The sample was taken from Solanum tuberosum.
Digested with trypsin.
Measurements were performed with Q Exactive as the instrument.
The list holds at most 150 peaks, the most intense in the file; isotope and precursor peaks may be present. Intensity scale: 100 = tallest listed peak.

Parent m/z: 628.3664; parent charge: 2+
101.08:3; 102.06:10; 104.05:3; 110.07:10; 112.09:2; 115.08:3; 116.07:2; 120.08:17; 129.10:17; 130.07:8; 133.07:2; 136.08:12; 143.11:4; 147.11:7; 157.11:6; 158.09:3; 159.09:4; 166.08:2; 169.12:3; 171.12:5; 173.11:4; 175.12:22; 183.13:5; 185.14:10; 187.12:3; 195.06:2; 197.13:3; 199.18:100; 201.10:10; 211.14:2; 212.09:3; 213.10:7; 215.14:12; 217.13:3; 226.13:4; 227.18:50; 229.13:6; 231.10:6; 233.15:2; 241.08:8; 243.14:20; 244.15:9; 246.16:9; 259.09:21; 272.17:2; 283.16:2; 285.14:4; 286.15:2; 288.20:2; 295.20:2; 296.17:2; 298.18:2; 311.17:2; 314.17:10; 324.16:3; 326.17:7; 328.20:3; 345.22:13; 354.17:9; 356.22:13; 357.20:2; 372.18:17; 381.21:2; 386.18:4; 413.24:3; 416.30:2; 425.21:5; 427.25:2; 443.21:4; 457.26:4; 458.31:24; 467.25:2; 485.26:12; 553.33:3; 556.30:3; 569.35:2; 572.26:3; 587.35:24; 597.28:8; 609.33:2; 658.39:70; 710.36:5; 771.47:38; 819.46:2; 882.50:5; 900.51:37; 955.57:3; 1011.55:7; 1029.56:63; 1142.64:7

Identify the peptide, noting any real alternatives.
LLEEIAEIVAR [0.99]

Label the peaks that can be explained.
- 175.12: y1 +R
- 246.16: y2 +A
- 345.22: y3 +V
- 458.31: y4 +I
- 587.35: y5 +E
- 658.39: y6 +A
- 771.47: y7 +I
- 900.51: y8 +E
- 1029.56: y9 +E
- 1142.64: y10 +L
- 227.18: b2 +LL
- 356.22: b3 +E
- 485.26: b4 +E
- 158.09: y1-NH3
- 229.13: y2-NH3
- 328.20: y3-NH3
- 882.50: y8-H2O
- 1011.55: y9-H2O
- 467.25: b4-H2O
- 199.18: a2
- 457.26: a4
- 215.14: int LE-CO
- 231.10: int EE-CO
- 243.14: int LE
- 259.09: int EE
- 314.17: int EIA
- 354.17: int LEE-H2O
- 372.18: int LEE
- 413.24: int AEIV
- 427.25: int IAEI
- 443.21: int EEIA
- 102.06: E immonium

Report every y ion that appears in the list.
y1, y2, y3, y4, y5, y6, y7, y8, y9 and y10.

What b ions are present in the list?
b2, b3 and b4.

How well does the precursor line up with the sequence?
Computed m/z 628.3665, giving -0.1 ppm error.